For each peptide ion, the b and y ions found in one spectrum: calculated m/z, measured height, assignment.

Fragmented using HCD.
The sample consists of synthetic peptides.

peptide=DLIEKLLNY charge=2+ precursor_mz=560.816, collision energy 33
182.081 55 y1
229.118 100 b2
296.124 33 y2
342.202 24 b3
409.208 7 y3
446.761 10 y7++
471.245 16 b4
522.292 6 y4
599.340 15 b5
650.387 42 y5
712.424 56 b6
779.430 86 y6
825.508 23 b7
892.514 66 y7
939.551 9 b8

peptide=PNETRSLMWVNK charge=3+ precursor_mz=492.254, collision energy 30
147.113 26 y1
212.103 15 b2
261.156 46 y2
299.651 2 b5++
341.146 5 b3
343.167 1 b6++
360.224 12 y3
399.709 7 b7++
465.229 12 b8++
517.284 1 y8++
546.303 17 y4
558.269 17 b9++
567.808 22 y9++
598.294 1 b5
607.803 3 b10++
632.329 34 y10++
664.824 2 b11++
677.344 9 y5
689.351 100 y11++
790.428 1 y6
798.410 7 b7
877.460 1 y7
929.451 29 b8
1115.530 12 b9

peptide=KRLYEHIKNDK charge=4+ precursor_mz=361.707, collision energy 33
147.113 70 y1
262.140 61 y2
376.183 100 y3
414.230 38 b6++
433.239 28 b10+++
504.278 94 y4
617.362 27 y5

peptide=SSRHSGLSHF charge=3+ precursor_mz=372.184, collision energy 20
166.086 100 y1
234.619 73 b4++
278.135 64 b5++
303.145 15 y2
306.646 16 b6++
324.161 32 y6++
331.172 14 b3
363.188 19 b7++
390.177 38 y3
392.690 9 y7++
406.704 37 b8++
468.231 52 b4
470.741 20 y8++
475.234 65 b9++
503.261 25 y4
514.257 40 y9++
560.283 62 y5
612.285 9 b6
647.315 45 y6
725.369 19 b7
784.374 6 y7
812.401 21 b8

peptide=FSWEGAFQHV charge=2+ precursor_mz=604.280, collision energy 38
118.086 2 y1
235.108 10 b2
255.145 100 y2
383.204 9 y3
530.272 10 y4
601.309 7 y5
607.251 1 b5
658.331 30 y6
678.288 2 b6
787.373 23 y7
973.453 6 y8
1060.485 5 y9

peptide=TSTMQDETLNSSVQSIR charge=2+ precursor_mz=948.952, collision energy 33
175.119 40 y1
189.087 8 b2
288.203 10 y2
290.135 28 b3
375.235 39 y3
421.175 6 b4
503.294 35 y4
549.234 5 b5
602.362 17 y5
664.261 8 b6
689.394 34 y6
738.868 4 y13++
776.426 51 y7
793.303 3 b7
890.469 100 y8
1003.553 58 y9
1007.435 2 b9
1104.601 62 y10
1208.510 2 b11
1233.643 43 y11
1348.670 68 y12
1476.729 30 y13
1607.769 6 y14
1708.817 2 y15

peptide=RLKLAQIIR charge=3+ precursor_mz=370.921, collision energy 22
175.119 20 y1
201.147 2 y3++
256.189 18 b4++
265.176 9 y4++
270.192 10 b2
288.203 41 y2
291.708 31 b5++
300.695 8 y5++
355.737 8 b6++
357.237 4 y6++
398.287 61 b3
401.287 100 y3
412.279 13 b7++
421.285 4 y7++
468.821 3 b8++
477.827 6 y8++
511.371 17 b4
529.346 84 y4
582.409 15 b5
600.383 51 y5
710.467 5 b6
713.467 8 y6
823.551 2 b7
841.562 2 y7

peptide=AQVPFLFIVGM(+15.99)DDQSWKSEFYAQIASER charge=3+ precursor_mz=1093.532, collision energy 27
175.119 3 y1
200.103 100 b2
299.171 28 b3
304.162 1 y2
391.194 4 y3
396.224 1 b4
462.231 7 y4
469.241 1 y8++
543.293 2 b5
575.315 4 y5
656.377 7 b6
703.373 4 y6
714.859 3 y12++
774.410 6 y7
803.445 4 b7
807.899 1 y13++
851.415 2 y14++
915.444 2 y15++
916.529 4 b8
937.474 5 y8
972.958 1 y16++
1015.598 3 b9
1030.471 2 y17++
1084.542 6 y9
1103.989 3 y18++
1132.500 22 y19++
1182.034 19 y20++
1213.585 2 y10
1238.576 13 y21++
1300.617 6 y11
1312.110 19 y22++
1368.652 7 y23++
1428.712 2 y12
1490.713 40 y25++
1540.247 5 y26++
1552.739 1 b27++
1614.791 1 y13
1701.823 1 y14
1829.882 1 y15

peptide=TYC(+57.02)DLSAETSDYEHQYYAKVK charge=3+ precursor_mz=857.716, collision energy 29
147.113 20 y1
265.118 32 b2
374.276 21 y3
445.313 16 y4
771.440 13 y6
816.389 26 y13++
880.910 23 y14++
916.429 51 y15++
959.945 100 y16++
1016.487 33 y17++
1074.000 42 y18++
1154.015 80 y19++
1328.663 16 y10